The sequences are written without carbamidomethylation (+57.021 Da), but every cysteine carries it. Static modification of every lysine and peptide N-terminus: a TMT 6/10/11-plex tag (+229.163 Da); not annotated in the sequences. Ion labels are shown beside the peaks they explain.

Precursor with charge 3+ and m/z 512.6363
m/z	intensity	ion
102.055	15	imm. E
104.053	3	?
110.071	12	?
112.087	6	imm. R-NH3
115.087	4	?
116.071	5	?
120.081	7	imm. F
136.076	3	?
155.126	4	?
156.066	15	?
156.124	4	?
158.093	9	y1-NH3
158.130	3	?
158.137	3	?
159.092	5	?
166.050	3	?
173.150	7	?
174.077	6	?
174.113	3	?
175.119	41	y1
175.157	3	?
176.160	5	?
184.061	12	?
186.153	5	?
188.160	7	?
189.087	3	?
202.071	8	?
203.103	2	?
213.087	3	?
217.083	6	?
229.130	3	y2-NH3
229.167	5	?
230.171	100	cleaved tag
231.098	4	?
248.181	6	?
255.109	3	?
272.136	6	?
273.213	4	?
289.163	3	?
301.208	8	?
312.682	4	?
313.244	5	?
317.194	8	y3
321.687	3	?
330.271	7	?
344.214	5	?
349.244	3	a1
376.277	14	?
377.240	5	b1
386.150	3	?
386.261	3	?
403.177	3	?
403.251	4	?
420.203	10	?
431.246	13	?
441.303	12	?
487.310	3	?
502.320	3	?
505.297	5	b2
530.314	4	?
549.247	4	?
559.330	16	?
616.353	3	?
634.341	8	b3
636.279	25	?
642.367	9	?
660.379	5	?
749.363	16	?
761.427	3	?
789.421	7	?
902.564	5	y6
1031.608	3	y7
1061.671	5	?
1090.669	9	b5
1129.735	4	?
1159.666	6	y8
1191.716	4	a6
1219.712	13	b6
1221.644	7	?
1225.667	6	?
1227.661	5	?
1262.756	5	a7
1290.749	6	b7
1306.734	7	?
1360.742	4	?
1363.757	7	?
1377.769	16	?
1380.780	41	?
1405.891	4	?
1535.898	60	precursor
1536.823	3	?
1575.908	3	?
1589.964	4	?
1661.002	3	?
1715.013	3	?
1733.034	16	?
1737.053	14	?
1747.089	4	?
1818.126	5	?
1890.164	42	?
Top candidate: FQEVKEAAR (0.90)
Mods: only the fixed ones | Theoretical neutral mass: 1534.8873 Da | Backbone bonds with an ion: 7 of 8 | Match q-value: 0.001 | Source protein: Homer protein homolog 3 (HOMER3, Q9NSC5) | Taxon: Homo sapiens | Observed mass: 1534.887 Da | Stretches of unproven order: V4-K5

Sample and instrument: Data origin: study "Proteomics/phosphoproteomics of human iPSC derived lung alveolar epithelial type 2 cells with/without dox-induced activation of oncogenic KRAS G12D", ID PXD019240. The sample material stems from Homo sapiens. Recorded for this sample: strain: iPSC line with NKX2-1 GFP and SFTPC tdTomato reporters; material: iPSC-derived alveolar epithelial type 2 cells; genotype: doxycycline-inducible KRAS G12D in AAVS1; extract: whole proteome; tmt mix: doxycycline vs vehicle. The protease here was trypsin. Mass spectrometer: Q Exactive HF-X. Processing: isotope clusters collapsed and converted to charge 1; other peaks left as measured.